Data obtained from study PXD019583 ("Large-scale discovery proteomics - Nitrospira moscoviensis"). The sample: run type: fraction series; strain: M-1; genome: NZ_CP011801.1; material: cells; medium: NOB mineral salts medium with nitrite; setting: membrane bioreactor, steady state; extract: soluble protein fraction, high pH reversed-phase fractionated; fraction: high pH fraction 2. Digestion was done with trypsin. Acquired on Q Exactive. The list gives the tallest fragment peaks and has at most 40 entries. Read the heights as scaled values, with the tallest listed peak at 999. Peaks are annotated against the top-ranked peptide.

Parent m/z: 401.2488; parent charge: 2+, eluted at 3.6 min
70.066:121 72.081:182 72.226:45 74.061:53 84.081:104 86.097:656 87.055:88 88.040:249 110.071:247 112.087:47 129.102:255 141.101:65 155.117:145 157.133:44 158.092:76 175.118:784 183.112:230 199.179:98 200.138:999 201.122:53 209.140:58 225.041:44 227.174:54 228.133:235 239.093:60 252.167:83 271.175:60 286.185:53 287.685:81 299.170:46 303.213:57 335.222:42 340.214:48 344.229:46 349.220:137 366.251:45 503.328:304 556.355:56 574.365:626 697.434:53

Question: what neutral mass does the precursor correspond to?
M = (m/z − 1.00728) × 2 = 800.483 Da.

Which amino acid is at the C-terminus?
Arginine [R].

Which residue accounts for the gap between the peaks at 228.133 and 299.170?
Gap: 71.037 | Match: alanine (A) | Residue mass: 71.037

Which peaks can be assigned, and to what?
| m/z | ion |
|---|---|
| 175.12 | y1 +R |
| 303.21 | y2 +K |
| 503.33 | y4 +TV |
| 252.17 | y4^2+ |
| 574.37 | y5 +A |
| 287.69 | y5^2+ |
| 344.23 | y6^2+ +L |
| 228.13 | b2 +NL |
| 299.17 | b3 +A |
| 158.09 | y1-NH3 |
| 286.19 | y2-NH3 |
| 556.36 | y5-H2O |
| 335.22 | y6-H2O^2+ |
| 87.06 | a1 |
| 200.14 | a2 |
| 271.18 | a3 |
| 183.11 | int(TV-H2O) |
| 201.12 | int(TV) |
| 72.08 | V immonium |
| 74.06 | T immonium |
| 84.08 | K-NH3 immonium |
| 86.10 | L/I immonium |
| 112.09 | R-NH3 immonium |

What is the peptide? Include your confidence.
NLATVKR [99%]

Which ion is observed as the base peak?
For m/z 200.138, the assignment is a2: the first 2 residues (NL), charge 1+, minus CO.

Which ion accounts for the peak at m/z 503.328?
That peak, m/z 503.328, is y4: the last 4 residues (TVKR), charge 1+.

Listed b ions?
b2 and b3.